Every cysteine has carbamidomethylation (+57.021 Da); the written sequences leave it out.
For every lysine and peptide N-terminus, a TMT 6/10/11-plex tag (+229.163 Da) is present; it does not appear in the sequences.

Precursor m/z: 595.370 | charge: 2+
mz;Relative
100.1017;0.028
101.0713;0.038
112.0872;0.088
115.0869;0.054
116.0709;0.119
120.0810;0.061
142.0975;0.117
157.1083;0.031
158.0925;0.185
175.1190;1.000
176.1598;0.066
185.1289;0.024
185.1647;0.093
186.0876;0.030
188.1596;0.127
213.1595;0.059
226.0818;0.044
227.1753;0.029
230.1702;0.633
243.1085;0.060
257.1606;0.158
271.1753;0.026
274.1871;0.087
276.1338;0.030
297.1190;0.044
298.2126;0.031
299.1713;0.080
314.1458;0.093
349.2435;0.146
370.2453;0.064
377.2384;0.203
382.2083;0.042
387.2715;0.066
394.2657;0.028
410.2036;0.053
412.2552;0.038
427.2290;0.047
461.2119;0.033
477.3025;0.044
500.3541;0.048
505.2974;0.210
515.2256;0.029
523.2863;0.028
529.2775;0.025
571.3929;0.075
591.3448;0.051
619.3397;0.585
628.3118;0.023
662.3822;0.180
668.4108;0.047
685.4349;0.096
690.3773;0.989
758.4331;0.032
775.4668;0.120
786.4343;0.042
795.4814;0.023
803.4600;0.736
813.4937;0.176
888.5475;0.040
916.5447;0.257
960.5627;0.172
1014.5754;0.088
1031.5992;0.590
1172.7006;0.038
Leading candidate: FQNALIVR
Confidence: about even
Could also be: FQNALLVR [about even]
Ions assigned (best match): Q immonium 101.0713; R-17 immonium 112.0872; F immonium 120.0810; y1-18 157.1083; y1-17 158.0925; y1 175.1190; internal AL 185.1289; internal IV-28 185.1647; internal NA 186.0876; internal IV 213.1595; internal LI 227.1753; whole tag 230.1702; internal QN 243.1085; y2-17 257.1606; y2 274.1871; internal ALI 298.2126; internal NAL 299.1713; internal QNA 314.1458; a1 349.2435; y3-17 370.2453; b1 377.2384; y3 387.2715; internal NALI 412.2552; internal QNAL 427.2290; a2 477.3025; y4 500.3541; b2 505.2974; y5 571.3929; a3 591.3448; b3 619.3397; a4 662.3822; y6-17 668.4108; y6 685.4349; b4 690.3773; a5 775.4668; b5-17 786.4343; b5 803.4600; y7 813.4937; a6 888.5475; b6 916.5447

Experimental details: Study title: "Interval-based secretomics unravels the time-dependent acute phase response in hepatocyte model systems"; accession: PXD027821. Taxon: Homo sapiens. Conditions of this sample: material: secretome (cell culture supernatant). The digest was prepared with trypsin. The data come from Q Exactive.